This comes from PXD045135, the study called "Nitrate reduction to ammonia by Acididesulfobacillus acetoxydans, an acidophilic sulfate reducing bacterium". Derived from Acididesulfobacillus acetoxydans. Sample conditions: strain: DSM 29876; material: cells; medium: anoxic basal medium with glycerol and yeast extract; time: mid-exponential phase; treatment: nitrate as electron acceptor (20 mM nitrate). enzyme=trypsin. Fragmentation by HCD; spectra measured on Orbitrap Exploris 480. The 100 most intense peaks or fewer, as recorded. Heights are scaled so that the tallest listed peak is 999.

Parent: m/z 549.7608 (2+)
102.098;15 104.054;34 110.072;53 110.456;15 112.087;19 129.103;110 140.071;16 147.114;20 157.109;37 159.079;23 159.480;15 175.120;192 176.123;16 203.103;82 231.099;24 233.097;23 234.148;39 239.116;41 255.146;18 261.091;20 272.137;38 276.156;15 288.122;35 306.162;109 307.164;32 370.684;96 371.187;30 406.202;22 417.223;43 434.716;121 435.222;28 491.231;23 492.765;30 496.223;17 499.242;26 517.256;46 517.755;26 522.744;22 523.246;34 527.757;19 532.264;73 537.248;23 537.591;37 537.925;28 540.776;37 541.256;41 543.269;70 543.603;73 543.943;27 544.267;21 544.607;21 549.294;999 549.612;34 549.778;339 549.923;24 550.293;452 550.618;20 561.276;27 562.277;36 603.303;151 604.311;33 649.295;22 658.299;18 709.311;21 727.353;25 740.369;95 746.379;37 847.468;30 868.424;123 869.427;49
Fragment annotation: 175.120 [y1+] | 417.223 [y3+] | 603.303 [y4+] | 740.369 [y5+] | 370.684 [y5++] | 406.202 [y6++] | 868.424 [y7+] | 434.716 [y7++] | 499.242 [y8++] | 231.099 [b2+] | 288.122 [b3+] | 496.223 [b5+] | 157.109 [y1-H2O+] | 272.137 [y2-NH3+] | 203.103 [a2+] | 541.256 [precursor-NH3++] | 523.246 [int. AHWQ] | 110.072 [imm H] | 112.087 [imm R-NH3] | 176.123 [y1+ isotope] | 371.187 [y5++ isotope] | 435.222 [y7++ isotope] | 604.311 [y4+ isotope] | 869.427 [y7+ isotope]
Best match: TEGAHWQNR
How sure: secure
Elemental formula: C46H67N17O15
Theoretical neutral mass: 1097.5003 Da
Bonds covered: 7 of 8
Protein match: Pyruvate kinase (DEACI_2592, A0A8S0WZE6)